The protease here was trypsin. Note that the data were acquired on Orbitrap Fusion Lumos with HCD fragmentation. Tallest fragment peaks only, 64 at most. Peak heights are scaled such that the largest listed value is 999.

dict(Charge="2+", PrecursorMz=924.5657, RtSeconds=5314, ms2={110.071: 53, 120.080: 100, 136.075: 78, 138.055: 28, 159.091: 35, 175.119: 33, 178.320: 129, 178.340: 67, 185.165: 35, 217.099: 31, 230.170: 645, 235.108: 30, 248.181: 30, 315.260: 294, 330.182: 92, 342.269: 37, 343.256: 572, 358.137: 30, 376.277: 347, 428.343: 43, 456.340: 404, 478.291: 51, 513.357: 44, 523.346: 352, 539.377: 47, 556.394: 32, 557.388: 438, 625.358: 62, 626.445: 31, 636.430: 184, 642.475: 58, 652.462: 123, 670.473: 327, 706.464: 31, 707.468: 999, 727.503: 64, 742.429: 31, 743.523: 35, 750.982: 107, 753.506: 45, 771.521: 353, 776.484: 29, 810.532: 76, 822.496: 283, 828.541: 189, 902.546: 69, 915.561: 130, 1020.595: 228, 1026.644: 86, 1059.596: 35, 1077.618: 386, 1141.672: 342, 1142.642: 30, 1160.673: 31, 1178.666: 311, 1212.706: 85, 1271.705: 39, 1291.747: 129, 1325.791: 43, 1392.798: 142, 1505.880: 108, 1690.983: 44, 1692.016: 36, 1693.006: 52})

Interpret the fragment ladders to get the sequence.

Neutral mass 1847.117 Da (precursor m/z 924.5657, 2+).

y-ion series, C-terminus onward, starting at 19.018 (water plus a proton):
y1 376.277: +357.259 = K(+229.16)
y2 523.346: +147.069 = F
y3 636.430: +113.084 = L/I
y4 707.468: +71.038 = A
y5 822.496: +115.028 = possibly D
y7 1020.595: +198.099 = a gap consistent with P + T
y8 1077.618: +57.023 = G
y9 1178.666: +101.048 = T
y10 1291.747: +113.081 = L/I
y11 1392.798: +101.051 = T
y12 1505.880: +113.082 = L/I
Beyond the last y ion, up to the whole peptide (MH+): 342.24 = L/I with the terminal +229.16

Starting from a proton (1.007), the b series reads from the N-terminus:
b1 343.256: +342.249 = L/I with the terminal +229.16
b2 456.340: +113.084 = L/I
b3 557.388: +101.048 = T
b4 670.473: +113.085 = L/I
b5 771.521: +101.048 = T
b6 828.541: +57.020 = G
b8 1026.644: +198.103 = a gap consistent with P + T
b9 1141.672: +115.028 = possibly D
b10 1212.706: +71.034 = A
b11 1325.791: +113.085 = L/I
Remaining mass between the last b ion and MH+ - H2O: 504.32 = a gap consistent with F + K(+229.16)

Reading, N- to C-terminus: (+229.16)-LLTLTG<gap 198.103><gap 115.028>ALFK(+229.16) (unresolved stretches are given as masses). Mass does not tell L from I, so L stands for either.

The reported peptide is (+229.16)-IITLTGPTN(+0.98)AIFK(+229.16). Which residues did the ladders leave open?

- PT: calculated 198.100, observed 198.103
- N(+0.98): calculated 115.027, observed 115.028
Whole peptide: calculated 1847.117 Da, measured 1847.117.

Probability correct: 99%
Annotation:
* 120.080 = immonium F
* 230.170 = cleaved tag
* 315.260 = a1
* 343.256 = b1
* 376.277 = y1
* 428.343 = a2
* 456.340 = b2
* 523.346 = y2
* 539.377 = b3-18
* 557.388 = b3
* 636.430 = y3
* 642.475 = a4
* 652.462 = b4-18
* 670.473 = b4
* 707.468 = y4
* 743.523 = a5
* 753.506 = b5-18
* 771.521 = b5
* 810.532 = b6-18
* 822.496 = y5
* 828.541 = b6
* 915.561 = precursor-18^2+
* 1020.595 = y7
* 1026.644 = b8
* 1077.618 = y8
* 1141.672 = b9
* 1178.666 = y9
* 1212.706 = b10
* 1291.747 = y10
* 1325.791 = b11
* 1392.798 = y11
* 1505.880 = y12